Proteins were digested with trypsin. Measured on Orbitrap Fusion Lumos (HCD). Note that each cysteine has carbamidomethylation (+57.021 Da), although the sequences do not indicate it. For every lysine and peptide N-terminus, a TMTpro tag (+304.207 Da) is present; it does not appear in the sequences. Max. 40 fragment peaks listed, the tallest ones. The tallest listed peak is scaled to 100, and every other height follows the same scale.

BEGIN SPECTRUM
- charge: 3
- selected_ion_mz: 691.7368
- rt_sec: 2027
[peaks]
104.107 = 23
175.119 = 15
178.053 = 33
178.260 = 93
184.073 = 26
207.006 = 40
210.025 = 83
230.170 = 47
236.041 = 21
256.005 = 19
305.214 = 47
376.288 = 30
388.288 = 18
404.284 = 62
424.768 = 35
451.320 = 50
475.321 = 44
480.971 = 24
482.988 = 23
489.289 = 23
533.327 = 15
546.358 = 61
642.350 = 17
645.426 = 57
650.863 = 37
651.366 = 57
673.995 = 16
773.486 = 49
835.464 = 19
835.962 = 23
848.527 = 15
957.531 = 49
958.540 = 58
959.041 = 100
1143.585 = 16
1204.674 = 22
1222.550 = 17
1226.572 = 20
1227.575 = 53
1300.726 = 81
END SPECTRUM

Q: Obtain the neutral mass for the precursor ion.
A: A neutral mass of 2072.189 Da follows from (m/z − 1.00728) × 3.

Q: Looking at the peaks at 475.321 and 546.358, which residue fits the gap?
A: The residue mass of alanine (A) is 71.037, which matches the gap of 71.037.

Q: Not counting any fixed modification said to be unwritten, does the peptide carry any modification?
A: None to report.

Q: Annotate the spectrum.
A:
mz,ion
451.320,y_1 +K
848.527,y_5
424.768,y_5(2+)
489.289,y_6(2+) +E
1300.726,y_9 +PPE
650.863,y_9(2+)
835.464,y_13(2+)
404.284,b_1 +V
475.321,b_2 +A
546.358,b_3 +A
645.426,b_4 +V
773.486,b_5 +Q
642.350,y_9-NH3(2+)
376.288,a_1
305.214,cleaved tag
651.366,y_9(2+) 13C
835.962,y_13(2+) 13C

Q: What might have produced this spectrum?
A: VAAVQPPEEGPSRK, probability 99%

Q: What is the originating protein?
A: Eukaryotic translation initiation factor 4B (Eif4b, Q8BGD9), residues 512 to 525.

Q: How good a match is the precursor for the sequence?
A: The expected m/z is 691.7365, making the error +0.5 ppm.

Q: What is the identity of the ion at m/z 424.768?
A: The m/z 424.768 peak is y_5(2+), meaning the last 5 residues (GPSRK), charge 2+.